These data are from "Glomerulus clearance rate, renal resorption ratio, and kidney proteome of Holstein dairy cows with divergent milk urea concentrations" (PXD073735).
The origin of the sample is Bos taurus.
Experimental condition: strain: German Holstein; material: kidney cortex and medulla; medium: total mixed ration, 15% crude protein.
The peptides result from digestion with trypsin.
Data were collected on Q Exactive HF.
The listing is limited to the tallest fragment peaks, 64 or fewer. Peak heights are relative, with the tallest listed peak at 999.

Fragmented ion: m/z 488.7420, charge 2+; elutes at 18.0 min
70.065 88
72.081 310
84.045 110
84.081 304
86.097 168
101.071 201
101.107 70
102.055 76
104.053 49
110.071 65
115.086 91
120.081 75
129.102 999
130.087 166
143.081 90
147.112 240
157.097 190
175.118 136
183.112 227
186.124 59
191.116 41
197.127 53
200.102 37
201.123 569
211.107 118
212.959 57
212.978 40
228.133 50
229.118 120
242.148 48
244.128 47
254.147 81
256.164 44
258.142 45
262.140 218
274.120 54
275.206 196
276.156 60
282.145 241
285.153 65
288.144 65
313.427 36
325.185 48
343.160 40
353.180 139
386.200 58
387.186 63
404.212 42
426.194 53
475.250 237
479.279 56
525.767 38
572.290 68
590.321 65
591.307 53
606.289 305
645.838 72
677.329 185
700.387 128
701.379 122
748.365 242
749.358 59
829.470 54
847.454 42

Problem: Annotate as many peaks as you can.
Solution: y_1 147.112 | y_2 276.156 | y_3 404.212 | y_4 475.250 | y_5 606.289 | y_6 677.329 | y_7 748.365 | b_2 229.118 | y_1-H2O 129.102 | y_1-NH3 130.087 | y_2-H2O 258.142 | y_3-H2O 386.200 | y_3-NH3 387.186 | b_2-H2O 211.107 | b_3-H2O 282.145 | b_4-H2O 353.180 | a_1 102.055 | a_2 201.123 | VAA internal 242.148 | AAM internal 274.120 | imm. V 72.081 | imm. E-H2O 84.045 | imm. K-NH3 84.081 | imm. Q 101.071 | imm. K 101.107 | imm. M 104.053

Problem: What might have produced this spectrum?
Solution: EVAAMAQEK
Confidence: very strong, 99%
Also possible: none

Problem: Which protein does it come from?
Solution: 2-oxoisovalerate dehydrogenase subunit beta, mitochondrial (BCKDHB, P21839), residues 286 to 294.

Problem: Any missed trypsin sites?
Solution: No missed cleavages.

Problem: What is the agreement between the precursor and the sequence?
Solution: Theory gives m/z 488.7420; the error is then -0.1 ppm.

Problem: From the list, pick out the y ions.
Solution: y1, y2, y3, y4, y5, y6 and y7.